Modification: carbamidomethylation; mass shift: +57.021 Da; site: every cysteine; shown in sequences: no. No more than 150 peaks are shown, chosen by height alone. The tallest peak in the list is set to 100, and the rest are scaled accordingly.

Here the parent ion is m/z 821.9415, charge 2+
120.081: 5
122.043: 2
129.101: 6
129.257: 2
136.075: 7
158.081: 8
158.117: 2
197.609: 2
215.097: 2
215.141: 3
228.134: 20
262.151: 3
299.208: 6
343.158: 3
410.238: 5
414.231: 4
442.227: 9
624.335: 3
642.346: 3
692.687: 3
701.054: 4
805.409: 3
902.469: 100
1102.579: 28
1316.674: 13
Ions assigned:
ion	m/z
y(9)	805.409
y(10) +P	902.469
y(12) +SI	1102.579
y(14) +DV	1316.674
b(3) +VAG	228.134
b(5) +VD	442.227
a(5)	414.231
int. AGVD	343.158
Call: VAGVDVSIPATGVGGSTR
Match probability: 90%
Mods: none | Elemental formula: C69H119N21O25 | Monoisotopic mass: 1641.8686 Da | Mass error: -0.1 ppm | Explained intensity: 73% | Bond coverage: 6 of 17 | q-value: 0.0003 | Source protein: TonB-linked outer membrane protein, SusC/RagA family (SAMN05444388_10231, A0A1M5IDF3) | Protein's organism: Flavobacterium johnsoniae | Precursor neutral mass: 1641.868 Da | Stretches of unproven order: V1-G3, S7-I8, A10-R18

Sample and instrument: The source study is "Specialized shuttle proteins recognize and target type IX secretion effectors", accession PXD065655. The origin of the sample is Flavobacterium johnsoniae. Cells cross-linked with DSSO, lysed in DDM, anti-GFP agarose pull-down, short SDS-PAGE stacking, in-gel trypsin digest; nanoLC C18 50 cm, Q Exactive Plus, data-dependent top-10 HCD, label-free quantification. Sample details: strain: CJ1827 (streptomycin-resistant derivative of ATCC 17061); material: cell lysate; medium: Casitone Yeast Extract (CYE); extract: anti-GFP co-immunoprecipitation after DSSO cross-linking. Peptides were produced with trypsin as the protease. Run on Q Exactive Plus. Fragment m/z values are singly charged equivalents where a charge could be assigned, and as recorded otherwise.